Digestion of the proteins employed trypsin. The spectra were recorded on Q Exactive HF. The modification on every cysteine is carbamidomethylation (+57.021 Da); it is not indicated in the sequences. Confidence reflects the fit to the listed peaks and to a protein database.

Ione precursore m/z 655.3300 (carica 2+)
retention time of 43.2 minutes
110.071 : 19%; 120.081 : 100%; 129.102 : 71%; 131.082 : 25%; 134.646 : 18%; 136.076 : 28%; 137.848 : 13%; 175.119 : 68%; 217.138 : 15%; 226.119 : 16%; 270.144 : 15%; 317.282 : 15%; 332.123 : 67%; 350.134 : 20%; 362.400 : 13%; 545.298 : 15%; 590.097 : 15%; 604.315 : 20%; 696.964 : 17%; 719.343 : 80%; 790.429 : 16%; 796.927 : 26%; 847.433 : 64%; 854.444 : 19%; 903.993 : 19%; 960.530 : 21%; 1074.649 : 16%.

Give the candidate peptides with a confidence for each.
DSFLKDGQPFR [99%]

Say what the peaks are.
{"y1": 175.119, "y5": 604.315, "y6": 719.343, "y7": 847.433, "y8": 960.530, "b3": 350.134, "y9-H2O++": 545.298, "b3-H2O": 332.123, "int. QP": 226.119, "immonium F": 120.081}

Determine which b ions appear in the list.
b3.

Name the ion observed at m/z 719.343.
m/z 719.343 is due to y6, that is, the last 6 residues (DGQPFR), charge 1+.